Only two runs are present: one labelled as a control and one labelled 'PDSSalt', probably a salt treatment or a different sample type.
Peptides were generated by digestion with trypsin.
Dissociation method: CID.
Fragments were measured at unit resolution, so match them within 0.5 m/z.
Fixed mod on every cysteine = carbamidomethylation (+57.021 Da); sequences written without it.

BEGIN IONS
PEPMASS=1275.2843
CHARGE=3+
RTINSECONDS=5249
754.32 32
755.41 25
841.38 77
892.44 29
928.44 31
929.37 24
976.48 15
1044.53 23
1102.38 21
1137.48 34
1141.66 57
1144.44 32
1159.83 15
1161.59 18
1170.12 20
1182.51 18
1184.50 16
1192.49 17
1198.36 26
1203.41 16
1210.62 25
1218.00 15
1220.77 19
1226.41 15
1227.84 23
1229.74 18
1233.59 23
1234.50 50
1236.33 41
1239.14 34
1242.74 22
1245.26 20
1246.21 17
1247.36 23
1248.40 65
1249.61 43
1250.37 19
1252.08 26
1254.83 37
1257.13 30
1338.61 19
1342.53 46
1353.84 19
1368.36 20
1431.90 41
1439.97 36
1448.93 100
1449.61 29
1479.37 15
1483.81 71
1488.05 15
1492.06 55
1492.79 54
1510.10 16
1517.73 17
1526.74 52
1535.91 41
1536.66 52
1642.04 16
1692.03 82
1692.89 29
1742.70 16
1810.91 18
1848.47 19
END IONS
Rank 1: TSEDAGADYVQGVHSLSQYADYLVINVSSPNTPGLR
Confidence: fairly confident
Modified residues: none | Formula: C166H255N45O59 | Calculated monoisotopic mass: 3822.8337 Da | Neutral mass: 3822.831 Da
Identified fragments:
754.32 → y7
841.38 → y8
928.44 → y9
1141.66 → y11
1254.83 → y12
1353.84 → y13
1137.48 → b11
1517.73 → b15
1236.33 → b23^2
1342.53 → b25^2
1448.93 → b27^2
1492.06 → b28^2
1535.91 → b29^2
1692.03 → b32^2
892.44 → b9-18
1526.74 → b29-18^2